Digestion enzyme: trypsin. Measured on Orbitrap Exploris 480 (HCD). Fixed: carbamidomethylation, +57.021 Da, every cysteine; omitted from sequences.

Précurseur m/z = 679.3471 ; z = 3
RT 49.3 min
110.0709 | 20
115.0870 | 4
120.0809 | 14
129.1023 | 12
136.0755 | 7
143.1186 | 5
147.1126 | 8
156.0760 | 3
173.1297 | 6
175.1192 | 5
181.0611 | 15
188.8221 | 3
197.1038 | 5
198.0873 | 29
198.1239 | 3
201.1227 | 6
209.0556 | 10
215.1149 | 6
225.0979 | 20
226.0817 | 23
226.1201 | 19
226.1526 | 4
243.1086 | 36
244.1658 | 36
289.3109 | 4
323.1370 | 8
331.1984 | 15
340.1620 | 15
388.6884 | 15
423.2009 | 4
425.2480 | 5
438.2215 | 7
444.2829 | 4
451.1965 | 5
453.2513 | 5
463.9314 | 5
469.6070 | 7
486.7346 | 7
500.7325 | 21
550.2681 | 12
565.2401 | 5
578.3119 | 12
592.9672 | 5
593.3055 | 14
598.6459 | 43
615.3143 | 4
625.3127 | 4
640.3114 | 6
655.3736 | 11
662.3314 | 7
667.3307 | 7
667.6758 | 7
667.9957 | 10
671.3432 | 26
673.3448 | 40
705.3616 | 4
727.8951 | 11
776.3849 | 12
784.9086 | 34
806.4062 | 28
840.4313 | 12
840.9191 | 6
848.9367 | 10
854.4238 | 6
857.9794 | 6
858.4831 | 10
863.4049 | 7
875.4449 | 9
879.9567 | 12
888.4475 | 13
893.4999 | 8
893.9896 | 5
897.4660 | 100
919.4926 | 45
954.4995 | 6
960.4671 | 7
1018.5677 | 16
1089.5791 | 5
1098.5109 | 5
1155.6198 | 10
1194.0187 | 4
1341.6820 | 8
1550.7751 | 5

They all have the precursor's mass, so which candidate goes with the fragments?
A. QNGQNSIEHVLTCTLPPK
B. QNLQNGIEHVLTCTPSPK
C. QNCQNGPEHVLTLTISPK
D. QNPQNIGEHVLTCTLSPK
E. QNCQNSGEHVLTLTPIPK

Answer: D

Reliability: high
Fragment ions: 897.4660 [y16 2+] | 919.4926 [y8] | 598.6459 [y16 3+] | 673.3448 [parent-H2O 3+] | 244.1658 [y2] | 243.1086 [b2] | 784.9086 [y14 2+] | 806.4062 [y7] | 671.3432 [y12 2+] | 226.0817 [b2-NH3] | 500.7325 [b9-H2O 2+] | 225.0979 [b2-H2O] | 110.0709 [immonium H] | 226.1201 [int(PQ)] | 1018.5677 [y9] | 340.1620 [b3] | 331.1984 [y3] | 129.1023 [y1-H2O] | 578.3119 [y10 2+] | 550.2681 [b10-H2O 2+] | 840.4313 [y15-NH3 2+] | 727.8951 [y13 2+] | 1155.6198 [y10] | 848.9367 [y15 2+] | 147.1126 [y1] | 1341.6820 [y12] | 323.1370 [b3-NH3] | 863.4049 [b8-H2O] | 215.1149 [a2] | 173.1297 [int(LS-CO)] | 201.1227 [int(LS)] | 451.1965 [b4-NH3] | 565.2401 [b5-NH3] | 444.2829 [y4] | 423.2009 [int(GEHV)] | 705.3616 [y6] | 198.1239 [int(PQ-CO)]